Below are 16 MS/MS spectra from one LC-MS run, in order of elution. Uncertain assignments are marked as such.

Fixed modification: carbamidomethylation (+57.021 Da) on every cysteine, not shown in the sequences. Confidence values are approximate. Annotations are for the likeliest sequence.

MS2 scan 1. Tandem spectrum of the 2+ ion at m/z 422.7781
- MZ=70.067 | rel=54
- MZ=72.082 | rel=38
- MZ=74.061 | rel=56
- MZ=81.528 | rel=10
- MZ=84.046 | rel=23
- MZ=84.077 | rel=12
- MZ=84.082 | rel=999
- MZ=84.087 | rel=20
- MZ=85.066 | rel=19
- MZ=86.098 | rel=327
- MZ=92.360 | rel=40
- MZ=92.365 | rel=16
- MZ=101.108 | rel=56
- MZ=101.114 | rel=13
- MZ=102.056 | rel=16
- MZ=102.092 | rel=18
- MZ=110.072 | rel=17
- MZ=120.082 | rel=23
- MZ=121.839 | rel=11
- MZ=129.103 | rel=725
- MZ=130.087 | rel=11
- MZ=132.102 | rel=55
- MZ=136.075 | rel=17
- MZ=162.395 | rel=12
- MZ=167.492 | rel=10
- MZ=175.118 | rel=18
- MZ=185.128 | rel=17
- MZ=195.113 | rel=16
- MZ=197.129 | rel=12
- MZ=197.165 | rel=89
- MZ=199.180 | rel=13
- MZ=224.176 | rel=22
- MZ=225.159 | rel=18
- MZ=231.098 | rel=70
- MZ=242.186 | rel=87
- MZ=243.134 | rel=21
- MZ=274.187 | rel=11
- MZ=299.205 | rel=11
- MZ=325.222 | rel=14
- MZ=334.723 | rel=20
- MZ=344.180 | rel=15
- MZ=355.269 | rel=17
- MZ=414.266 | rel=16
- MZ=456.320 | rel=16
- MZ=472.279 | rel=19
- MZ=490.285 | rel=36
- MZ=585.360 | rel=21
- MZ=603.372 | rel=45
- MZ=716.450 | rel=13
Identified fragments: 84.05 = imm E-H2O | 84.08 = imm K-NH3 | 86.10 = imm L/I | 101.11 = a1 | 102.06 = imm E | 132.10 = y1 | 224.18 = b2-H2O | 225.16 = b2-NH3 | 242.19 = b2 | 243.13 = y2-H2O | 344.18 = y3-H2O | 355.27 = b3 | 414.27 = precursor-NH3²⁺ | 456.32 = internal LLKT | 472.28 = y4-H2O | 490.29 = y4 | 585.36 = y5-H2O | 603.37 = y5 | 716.45 = y6
Candidates:
#1 KLLKTEL, 0.80

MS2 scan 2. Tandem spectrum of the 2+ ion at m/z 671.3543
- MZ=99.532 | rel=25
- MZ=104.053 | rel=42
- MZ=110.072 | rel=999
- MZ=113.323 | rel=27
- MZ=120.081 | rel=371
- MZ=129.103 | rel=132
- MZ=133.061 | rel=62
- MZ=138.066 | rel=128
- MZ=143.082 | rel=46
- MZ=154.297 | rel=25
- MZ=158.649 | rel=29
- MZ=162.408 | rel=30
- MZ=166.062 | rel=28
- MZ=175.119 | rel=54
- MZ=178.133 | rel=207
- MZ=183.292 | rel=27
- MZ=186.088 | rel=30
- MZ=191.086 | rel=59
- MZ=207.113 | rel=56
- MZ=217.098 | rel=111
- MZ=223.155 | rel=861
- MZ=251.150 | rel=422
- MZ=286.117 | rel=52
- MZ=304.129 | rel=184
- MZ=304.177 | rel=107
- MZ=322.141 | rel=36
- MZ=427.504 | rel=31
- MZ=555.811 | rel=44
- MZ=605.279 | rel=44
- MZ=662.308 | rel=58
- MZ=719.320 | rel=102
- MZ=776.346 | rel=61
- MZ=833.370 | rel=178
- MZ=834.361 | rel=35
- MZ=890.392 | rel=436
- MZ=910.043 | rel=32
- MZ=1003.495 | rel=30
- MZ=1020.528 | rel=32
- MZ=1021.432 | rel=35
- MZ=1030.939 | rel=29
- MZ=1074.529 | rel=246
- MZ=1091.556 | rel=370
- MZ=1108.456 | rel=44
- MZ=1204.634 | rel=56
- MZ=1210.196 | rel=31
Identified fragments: 110.07 = imm H | 120.08 = imm F | 133.06 = y1 | 186.09 = y2-H2O | 223.16 = a2 | 251.15 = b2 | 304.18 = b3-H2O | 1003.50 = y9-NH3 | 1020.53 = y9 | 1074.53 = y10-NH3 | 1091.56 = y10 | 1204.63 = y11
Candidates:
#1 HIANAVRQTFAN, 0.85
Looks chimeric with: FSSMGGGGGGGGGAMR, 2+, precursor 671.78. Ions: 175.12 = y1 | 322.14 = b3 | 605.28 = y7 | 662.31 = y8 | 776.35 = y10 | 833.37 = y11 | 890.39 = y12 | 1021.43 = y13 | 1108.46 = y14

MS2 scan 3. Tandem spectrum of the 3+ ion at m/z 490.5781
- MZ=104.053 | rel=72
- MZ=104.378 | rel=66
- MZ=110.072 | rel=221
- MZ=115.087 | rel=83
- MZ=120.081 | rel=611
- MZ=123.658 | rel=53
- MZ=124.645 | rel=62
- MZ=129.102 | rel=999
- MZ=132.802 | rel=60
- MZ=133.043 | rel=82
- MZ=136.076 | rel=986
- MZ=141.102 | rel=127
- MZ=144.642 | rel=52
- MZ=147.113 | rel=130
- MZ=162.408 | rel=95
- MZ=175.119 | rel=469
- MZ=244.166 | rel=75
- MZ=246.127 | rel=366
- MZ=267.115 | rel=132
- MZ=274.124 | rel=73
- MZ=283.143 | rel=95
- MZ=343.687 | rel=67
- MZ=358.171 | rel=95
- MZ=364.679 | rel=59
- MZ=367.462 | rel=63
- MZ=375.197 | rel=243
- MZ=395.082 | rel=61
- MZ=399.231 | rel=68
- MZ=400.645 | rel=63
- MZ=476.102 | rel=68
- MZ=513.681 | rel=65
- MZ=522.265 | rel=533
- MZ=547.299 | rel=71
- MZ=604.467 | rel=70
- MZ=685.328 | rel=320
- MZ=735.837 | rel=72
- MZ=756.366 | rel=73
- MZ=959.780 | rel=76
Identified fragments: 120.08 = imm F | 133.04 = a1 | 136.08 = imm Y | 175.12 = y1 | 246.13 = a2 | 274.12 = b2 | 358.17 = y3-NH3 | 375.20 = y3 | 522.27 = y4 | 685.33 = y5 | 756.37 = y6
Candidates:
#1 CIKNTPAYFAER, 0.95

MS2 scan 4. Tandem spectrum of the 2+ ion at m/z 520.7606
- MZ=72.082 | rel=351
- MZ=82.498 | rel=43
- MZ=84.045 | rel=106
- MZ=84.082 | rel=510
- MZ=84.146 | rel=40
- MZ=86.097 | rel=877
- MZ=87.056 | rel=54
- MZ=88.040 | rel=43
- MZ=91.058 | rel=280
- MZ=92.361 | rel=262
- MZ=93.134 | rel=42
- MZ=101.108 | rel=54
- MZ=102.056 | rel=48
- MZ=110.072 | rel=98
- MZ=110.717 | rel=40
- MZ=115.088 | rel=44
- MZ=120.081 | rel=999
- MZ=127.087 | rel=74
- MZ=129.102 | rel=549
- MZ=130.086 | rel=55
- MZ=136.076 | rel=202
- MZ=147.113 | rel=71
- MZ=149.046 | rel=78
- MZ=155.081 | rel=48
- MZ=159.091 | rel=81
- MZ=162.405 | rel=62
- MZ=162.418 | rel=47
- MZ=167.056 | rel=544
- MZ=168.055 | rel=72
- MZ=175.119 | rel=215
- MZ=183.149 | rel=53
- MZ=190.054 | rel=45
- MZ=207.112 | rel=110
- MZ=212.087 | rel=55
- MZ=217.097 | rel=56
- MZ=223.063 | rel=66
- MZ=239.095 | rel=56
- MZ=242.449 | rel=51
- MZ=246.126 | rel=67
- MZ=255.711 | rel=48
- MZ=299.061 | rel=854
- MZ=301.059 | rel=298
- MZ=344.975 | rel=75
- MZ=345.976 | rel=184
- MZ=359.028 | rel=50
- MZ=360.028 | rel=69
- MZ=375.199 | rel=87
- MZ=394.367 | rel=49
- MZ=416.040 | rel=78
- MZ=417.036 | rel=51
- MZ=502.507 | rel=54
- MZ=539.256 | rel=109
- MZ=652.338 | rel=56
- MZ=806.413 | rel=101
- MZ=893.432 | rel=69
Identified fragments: 86.10 = imm L/I | 87.06 = imm N | 120.08 = imm F | 136.08 = imm Y | 175.12 = y1 | 207.11 = a2 | 217.10 = b2-H2O | 375.20 = y6²⁺ | 539.26 = y4 | 652.34 = y5 | 806.41 = y7
Candidates:
#1 FSGPLNYSR, 0.90

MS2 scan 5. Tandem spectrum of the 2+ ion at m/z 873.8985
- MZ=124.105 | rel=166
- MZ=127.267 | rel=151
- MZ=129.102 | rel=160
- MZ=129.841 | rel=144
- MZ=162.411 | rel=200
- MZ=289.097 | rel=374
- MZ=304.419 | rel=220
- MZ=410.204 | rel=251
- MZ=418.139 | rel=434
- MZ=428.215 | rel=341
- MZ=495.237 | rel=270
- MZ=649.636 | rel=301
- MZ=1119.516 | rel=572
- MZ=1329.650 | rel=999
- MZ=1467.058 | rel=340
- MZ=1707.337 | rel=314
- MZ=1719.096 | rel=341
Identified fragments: 289.10 = b2 | 418.14 = b3 | 1119.52 = y11 | 1329.65 = y13
Candidates:
#1 CQEPLGPLSAGSSQCR, 0.60

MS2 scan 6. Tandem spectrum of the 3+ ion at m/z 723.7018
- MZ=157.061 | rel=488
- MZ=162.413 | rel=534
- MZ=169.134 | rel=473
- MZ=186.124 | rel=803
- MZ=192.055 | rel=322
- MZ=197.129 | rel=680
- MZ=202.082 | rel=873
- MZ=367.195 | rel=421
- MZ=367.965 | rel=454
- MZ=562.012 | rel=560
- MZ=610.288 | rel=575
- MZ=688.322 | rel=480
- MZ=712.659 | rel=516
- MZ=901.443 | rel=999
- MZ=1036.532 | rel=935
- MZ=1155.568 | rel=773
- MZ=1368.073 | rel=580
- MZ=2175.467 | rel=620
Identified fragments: 186.12 = y2-H2O | 202.08 = b2 | 367.20 = y3 | 610.29 = y5 | 901.44 = y7 | 1155.57 = b10
Candidates:
#1 SNAEIREINQIYKNEYGK, 0.90

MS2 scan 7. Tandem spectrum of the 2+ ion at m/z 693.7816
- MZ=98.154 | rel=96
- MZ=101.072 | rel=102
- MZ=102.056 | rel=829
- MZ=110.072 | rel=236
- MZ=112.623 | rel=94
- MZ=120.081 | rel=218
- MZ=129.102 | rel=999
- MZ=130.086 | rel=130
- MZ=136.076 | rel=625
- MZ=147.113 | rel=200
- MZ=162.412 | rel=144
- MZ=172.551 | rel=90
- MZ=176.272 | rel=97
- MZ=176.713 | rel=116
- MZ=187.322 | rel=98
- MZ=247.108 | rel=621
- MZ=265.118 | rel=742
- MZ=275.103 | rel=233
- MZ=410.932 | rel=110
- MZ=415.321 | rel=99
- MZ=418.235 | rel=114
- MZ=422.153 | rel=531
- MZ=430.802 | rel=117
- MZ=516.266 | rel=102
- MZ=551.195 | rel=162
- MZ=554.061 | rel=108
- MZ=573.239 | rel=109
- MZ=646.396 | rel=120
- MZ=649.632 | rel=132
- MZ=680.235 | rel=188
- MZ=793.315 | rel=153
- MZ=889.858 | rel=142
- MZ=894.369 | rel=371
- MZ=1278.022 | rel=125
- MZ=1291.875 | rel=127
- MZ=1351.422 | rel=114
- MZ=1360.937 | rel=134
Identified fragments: none made
Candidates: no peptide assigned

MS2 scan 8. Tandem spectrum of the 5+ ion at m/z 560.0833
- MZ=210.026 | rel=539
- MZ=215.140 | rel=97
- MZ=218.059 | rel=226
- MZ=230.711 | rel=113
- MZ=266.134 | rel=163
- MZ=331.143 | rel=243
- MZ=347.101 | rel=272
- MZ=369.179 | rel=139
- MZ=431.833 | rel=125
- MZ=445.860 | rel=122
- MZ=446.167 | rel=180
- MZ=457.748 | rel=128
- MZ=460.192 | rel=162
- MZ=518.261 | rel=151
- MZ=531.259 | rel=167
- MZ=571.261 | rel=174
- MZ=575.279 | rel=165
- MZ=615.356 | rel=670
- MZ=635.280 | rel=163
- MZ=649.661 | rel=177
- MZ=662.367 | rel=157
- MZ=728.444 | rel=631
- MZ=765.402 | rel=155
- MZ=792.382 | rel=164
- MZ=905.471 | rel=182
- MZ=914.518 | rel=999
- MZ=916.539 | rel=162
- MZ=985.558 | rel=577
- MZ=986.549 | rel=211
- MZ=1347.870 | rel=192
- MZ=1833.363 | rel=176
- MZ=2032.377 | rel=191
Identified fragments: 218.06 = internal GC | 331.14 = b3 | 347.10 = internal GCE | 446.17 = internal GCEV | 460.19 = b4 | 615.36 = y5 | 728.44 = y6 | 914.52 = y7 | 985.56 = y8
Candidates:
#1 IGCEVIGASTDSHFSHLAWINTPRK, 0.90

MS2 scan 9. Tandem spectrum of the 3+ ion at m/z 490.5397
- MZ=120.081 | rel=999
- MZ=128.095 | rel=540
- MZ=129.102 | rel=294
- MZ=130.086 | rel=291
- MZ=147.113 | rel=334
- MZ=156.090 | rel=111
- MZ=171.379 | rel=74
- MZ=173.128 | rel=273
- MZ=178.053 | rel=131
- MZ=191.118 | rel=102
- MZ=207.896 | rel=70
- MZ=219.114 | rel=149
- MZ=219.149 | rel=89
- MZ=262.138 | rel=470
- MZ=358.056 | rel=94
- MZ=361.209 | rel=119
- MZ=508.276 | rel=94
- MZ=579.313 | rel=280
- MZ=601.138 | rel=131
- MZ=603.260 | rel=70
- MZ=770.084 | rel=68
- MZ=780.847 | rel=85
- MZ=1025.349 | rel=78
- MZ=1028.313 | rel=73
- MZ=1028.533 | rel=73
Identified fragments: none made
Candidates: none found

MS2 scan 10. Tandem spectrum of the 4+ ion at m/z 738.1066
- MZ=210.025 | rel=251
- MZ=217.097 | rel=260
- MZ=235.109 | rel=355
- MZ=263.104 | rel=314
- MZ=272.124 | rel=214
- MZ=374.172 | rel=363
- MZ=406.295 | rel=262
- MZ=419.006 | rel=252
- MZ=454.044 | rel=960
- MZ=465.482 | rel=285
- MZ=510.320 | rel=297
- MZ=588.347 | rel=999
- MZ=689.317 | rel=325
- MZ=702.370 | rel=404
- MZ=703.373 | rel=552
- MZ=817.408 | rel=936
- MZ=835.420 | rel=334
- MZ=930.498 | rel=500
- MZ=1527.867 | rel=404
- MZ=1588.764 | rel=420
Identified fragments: none made
Candidates: unknown

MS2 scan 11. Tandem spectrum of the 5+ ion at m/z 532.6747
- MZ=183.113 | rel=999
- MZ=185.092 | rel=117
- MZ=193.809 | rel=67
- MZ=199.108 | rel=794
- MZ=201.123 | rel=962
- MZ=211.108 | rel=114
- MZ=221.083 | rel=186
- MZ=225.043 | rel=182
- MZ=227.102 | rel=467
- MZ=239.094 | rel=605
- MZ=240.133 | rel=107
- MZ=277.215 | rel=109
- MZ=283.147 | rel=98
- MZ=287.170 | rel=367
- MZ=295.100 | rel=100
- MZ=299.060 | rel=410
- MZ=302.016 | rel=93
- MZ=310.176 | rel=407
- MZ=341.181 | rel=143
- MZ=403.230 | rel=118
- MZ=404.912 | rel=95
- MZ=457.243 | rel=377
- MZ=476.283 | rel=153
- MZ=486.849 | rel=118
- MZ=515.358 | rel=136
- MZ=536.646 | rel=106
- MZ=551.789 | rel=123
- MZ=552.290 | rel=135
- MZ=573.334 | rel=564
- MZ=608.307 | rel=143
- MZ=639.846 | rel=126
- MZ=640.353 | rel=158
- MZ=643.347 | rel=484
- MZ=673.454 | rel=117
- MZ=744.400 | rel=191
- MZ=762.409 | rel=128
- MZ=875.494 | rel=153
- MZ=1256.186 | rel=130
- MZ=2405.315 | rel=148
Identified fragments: none made
Candidates: no confident match

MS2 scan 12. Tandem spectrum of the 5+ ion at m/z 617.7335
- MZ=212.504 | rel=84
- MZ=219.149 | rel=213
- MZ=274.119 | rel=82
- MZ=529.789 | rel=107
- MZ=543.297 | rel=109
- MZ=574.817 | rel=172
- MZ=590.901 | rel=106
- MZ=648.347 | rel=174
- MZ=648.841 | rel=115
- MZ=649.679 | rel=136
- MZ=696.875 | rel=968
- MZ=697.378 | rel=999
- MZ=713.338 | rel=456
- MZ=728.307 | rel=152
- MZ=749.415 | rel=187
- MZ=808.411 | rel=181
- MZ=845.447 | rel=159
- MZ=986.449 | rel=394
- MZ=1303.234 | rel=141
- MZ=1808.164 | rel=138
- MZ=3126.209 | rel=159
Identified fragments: none made
Candidates: no confident match

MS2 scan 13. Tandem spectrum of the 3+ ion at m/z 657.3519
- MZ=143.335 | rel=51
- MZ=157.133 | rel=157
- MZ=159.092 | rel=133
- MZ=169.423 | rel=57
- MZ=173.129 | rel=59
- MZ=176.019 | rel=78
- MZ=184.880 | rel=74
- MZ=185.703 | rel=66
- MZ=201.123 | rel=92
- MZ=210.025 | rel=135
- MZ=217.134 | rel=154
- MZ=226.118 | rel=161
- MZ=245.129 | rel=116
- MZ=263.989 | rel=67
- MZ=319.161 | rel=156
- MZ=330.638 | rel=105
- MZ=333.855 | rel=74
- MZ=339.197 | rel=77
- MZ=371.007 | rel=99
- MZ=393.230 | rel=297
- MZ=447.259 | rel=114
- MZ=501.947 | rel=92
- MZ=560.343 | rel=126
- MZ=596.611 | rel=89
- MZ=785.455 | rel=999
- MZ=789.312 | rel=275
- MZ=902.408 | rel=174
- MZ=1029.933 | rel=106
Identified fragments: 157.13 = a2 | 159.09 = imm W | 217.13 = internal PF-CO | 226.12 = internal PQ | 245.13 = internal PF | 319.16 = y3 | 393.23 = y7²⁺ | 447.26 = y4 | 560.34 = y5 | 785.46 = y7
Candidates:
#1 ALPFWNDEIVPQIKDGK, 0.90

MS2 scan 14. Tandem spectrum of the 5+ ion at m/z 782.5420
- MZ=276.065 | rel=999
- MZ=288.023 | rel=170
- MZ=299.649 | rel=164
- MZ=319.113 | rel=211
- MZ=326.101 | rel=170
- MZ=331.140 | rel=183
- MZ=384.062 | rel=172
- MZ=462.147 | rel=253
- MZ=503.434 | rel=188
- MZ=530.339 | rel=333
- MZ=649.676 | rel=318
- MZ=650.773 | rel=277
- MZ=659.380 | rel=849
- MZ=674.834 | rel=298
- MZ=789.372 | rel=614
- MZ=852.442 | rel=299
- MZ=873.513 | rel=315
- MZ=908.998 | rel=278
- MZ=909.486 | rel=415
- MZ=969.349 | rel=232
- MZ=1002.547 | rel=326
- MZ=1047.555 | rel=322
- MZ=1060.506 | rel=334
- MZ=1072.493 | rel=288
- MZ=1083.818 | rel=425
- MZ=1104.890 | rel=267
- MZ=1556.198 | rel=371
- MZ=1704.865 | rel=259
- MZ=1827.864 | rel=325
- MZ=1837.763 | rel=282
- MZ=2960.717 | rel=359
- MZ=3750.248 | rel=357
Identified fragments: none made
Candidates: no reliable match

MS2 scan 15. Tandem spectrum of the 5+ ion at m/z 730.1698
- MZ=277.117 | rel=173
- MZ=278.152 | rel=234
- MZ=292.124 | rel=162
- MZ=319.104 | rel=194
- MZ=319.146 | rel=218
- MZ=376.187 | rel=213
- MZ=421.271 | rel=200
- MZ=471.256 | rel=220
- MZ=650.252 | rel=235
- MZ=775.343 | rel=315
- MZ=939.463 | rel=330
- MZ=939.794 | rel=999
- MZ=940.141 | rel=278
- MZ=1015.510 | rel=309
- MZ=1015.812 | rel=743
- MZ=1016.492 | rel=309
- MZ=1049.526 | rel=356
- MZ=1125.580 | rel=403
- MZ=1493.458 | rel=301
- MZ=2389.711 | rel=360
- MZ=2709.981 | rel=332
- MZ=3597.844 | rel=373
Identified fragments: none made
Candidates: unidentified

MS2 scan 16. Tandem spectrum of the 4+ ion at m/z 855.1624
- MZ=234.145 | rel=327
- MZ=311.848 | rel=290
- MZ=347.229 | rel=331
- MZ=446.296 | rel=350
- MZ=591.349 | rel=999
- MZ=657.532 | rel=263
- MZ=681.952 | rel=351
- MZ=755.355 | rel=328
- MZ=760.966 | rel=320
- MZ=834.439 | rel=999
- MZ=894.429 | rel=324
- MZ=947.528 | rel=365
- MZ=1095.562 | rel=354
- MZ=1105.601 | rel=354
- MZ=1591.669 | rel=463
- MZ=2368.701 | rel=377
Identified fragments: 234.15 = y2 | 347.23 = y3 | 446.30 = y4 | 591.35 = b5 | 834.44 = y7 | 947.53 = y8 | 1105.60 = y10
Candidates:
#1 VTYKVPEPTGEHFFAESFDMGTLDSWVLSK, 0.60

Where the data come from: This sample is of Salmo salar origin. The study tested how diets with graded levels of black soldier fly larvae meal or paste, replacing part of the protein of a fishmeal and plant protein control diet, affect gut health, immune response and the skin mucus proteome of pre-smolt Atlantic salmon. Seven diets (two controls, three larvae meal levels, two larvae paste levels) were fed to triplicate tanks for seven weeks, and skin mucus from three fish per diet was analysed by label-free proteomics. Skin mucus soluble protein (20 µg in PBS, pH 8 with ammonium bicarbonate) digested with trypsin overnight; nanoLC (Ultimate 3000) coupled to Q Exactive LC-MS/MS; MaxQuant label-free (MaxLFQ) quantification against salmon proteome. Experimental condition: material: skin mucus; time: 7 weeks of feeding. The protease here was trypsin. Instrument: Q Exactive; fragmentation: HCD.